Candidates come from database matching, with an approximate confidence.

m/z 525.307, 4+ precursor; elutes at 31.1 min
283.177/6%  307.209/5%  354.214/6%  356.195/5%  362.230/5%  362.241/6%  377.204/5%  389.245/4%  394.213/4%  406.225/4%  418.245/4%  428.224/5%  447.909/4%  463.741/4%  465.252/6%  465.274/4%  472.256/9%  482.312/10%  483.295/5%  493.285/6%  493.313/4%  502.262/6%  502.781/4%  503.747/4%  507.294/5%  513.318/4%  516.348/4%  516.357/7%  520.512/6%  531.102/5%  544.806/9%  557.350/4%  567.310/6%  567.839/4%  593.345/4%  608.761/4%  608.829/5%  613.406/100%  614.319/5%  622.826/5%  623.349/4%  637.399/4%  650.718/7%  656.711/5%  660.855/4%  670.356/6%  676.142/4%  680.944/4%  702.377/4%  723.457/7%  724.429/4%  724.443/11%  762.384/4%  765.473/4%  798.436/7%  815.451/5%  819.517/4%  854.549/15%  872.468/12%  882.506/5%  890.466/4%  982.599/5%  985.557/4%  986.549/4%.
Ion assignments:
283.177,internal-PGK
307.209,y6++
354.214,internal-PGKA
356.195,internal-LQN
482.312,internal-PGKAK
483.295,y9-NH3++
502.262,b9++
516.348,y5
613.406,y6
614.319,b11-NH3++
622.826,b11++
670.356,b12-H2O++
724.429,y7-NH3
854.549,y8
982.599,y9
Candidate: MGLAM[Oxidation]KLQNLQLQPGKAKL
Confidence: toss-up, 60%
Lower-ranked matches: M[Oxidation]GLAMKLQNLQLQPGKAKL (long shot, 30%)
These differ only in where the modification sits.
Taxon: Mus musculus
Measured neutral mass: 2097.199 Da

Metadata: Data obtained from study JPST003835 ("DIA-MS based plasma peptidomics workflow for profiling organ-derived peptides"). The sample material stems from Mus musculus. Conditions of this sample: material: liver; extract: endogenous peptide extract. The samples were not digested with a protease. Instrument | timsTOF HT.